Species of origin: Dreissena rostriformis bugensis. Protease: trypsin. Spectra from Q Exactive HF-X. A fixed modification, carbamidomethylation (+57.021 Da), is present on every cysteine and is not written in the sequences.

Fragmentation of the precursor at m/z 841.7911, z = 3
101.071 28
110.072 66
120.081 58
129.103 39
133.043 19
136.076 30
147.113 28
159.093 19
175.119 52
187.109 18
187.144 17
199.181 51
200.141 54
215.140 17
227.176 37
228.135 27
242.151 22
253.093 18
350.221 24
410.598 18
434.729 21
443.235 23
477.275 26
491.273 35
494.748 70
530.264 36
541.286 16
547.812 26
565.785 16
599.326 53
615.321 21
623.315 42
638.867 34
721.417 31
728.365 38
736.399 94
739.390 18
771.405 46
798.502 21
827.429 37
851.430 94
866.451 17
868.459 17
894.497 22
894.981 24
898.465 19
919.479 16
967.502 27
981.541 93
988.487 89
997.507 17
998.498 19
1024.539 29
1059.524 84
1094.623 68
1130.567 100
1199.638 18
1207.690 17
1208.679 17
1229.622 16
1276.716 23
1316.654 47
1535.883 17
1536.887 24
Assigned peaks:
  175.119 y1 +R
  623.315 y5
  736.399 y6 +I
  851.430 y7 +D
  988.487 y8 +H
  494.748 y8++
  1059.524 y9 +A
  530.264 y9++
  1130.567 y10 +A
  565.785 y10++
  1229.622 y11 +V
  615.321 y11++
  1316.654 y12 +S
  227.176 b2 +LL
  771.405 b7
  868.459 b8 +P
  434.729 b8++
  981.541 b9 +L
  491.273 b9++
  1094.623 b10 +I
  547.812 b10++
  1207.690 b11 +L
  1535.883 b15
  894.497 b17++ +HD
  1276.716 b12-H2O
  638.867 b12-H2O++
  199.181 a2
  187.109 internal-SV
  242.151 internal-VAA
  253.093 internal-HD
  110.072 Imm-H
  136.076 Imm-Y
  1536.887 b15 13C
Rank 1: LLEGSRDPLILSVAAHDIGEYVR
Posterior probability: 0.99
PTMs: none | Formula: C112H183N31O35 | Calculated mass: 2522.3493 Da | Explained intensity: 64% | Cleavages seen: 14 of 22 | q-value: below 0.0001 | From protein: ATPase V1 complex subunit H C-terminal domain-containing protein (DPMN_183171, A0A9D4I3D5) | Order taken from the database: E3-D7, G19-V22